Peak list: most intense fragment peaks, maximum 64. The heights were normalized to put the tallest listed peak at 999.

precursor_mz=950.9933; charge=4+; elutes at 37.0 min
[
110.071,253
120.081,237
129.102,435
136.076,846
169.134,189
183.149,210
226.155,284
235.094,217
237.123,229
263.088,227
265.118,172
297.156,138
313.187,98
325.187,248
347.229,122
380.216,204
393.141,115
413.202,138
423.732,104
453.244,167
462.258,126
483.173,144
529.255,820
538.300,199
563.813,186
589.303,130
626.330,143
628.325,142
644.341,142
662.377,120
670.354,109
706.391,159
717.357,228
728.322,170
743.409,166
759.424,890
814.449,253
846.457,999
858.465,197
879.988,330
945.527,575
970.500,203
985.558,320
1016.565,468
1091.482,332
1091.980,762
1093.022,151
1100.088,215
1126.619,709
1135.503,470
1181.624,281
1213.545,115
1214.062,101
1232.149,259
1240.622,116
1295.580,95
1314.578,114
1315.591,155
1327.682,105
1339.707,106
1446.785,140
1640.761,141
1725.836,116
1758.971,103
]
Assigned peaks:
120.081: imm(F)
129.102: y1-H2O
136.076: imm(Y)
237.123: a2
265.118: b2
313.187: VNV internal
325.187: PVQ internal
347.229: y3
380.216: y7(2+)
393.141: YGGD internal
413.202: PSLD internal
423.732: y8(2+)
453.244: PVQQ internal
462.258: y4
589.303: b5
644.341: PKSPFS internal
662.377: y6
717.357: b6
759.424: y7
846.457: y8
879.988: y17(2+)
945.527: y9
970.500: b9
1016.565: y10
1240.622: b12
1339.707: b13
1446.785: y14
1758.971: y17
Best match: YTPVQQGPVGVNVTYGGDPIPKSPFSVAVSPSLDLSK
Confidence in the match: probable, 90%
Formula: C173H270N42O54
Theoretical neutral mass: 3799.9673 Da
Matched intensity: 47%
Cleavages seen: 15 of 36
Taxon: Homo sapiens
Observed mass: 3799.944 Da
Order taken from the database: Y1-T2, P3-Q5, G7-V9, G10-N12, T14-I20, P21-S23, P24-V27, S32-L33, L35-K37

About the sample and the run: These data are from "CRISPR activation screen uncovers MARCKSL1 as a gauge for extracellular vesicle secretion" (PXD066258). Sample organism: Homo sapiens. enzyme=trypsin. Fragmentation was carried out by HCD.